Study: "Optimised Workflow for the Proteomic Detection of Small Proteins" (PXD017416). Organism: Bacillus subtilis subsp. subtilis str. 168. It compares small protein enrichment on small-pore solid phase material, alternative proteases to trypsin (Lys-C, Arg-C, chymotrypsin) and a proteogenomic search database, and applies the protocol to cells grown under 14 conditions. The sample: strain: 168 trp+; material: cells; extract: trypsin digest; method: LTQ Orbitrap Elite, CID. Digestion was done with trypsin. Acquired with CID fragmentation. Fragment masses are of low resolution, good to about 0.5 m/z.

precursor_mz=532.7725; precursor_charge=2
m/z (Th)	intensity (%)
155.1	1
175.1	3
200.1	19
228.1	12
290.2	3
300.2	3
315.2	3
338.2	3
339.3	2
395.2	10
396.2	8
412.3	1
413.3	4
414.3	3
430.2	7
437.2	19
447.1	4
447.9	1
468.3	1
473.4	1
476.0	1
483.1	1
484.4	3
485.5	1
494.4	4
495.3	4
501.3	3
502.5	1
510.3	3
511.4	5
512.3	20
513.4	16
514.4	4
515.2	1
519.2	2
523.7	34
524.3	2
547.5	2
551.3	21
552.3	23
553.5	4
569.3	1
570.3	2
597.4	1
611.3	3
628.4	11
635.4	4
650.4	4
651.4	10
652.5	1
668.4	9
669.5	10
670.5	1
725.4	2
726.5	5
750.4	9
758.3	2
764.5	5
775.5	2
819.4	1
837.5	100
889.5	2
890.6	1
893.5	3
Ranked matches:
1. (+57.02)-GISDVVFDR, 0.70
Identified fragments: 175.1: y1 | 200.1: a2 | 228.1: b2 | 290.2: y2 | 315.2: b3 | 430.2: b4 | 437.2: y3 | 501.3: a5 | 511.4: b5-H2O | 523.7: p-H2O++ | 628.4: b6 | 635.4: y5 | 750.4: y6 | 775.5: b7 | 837.5: y7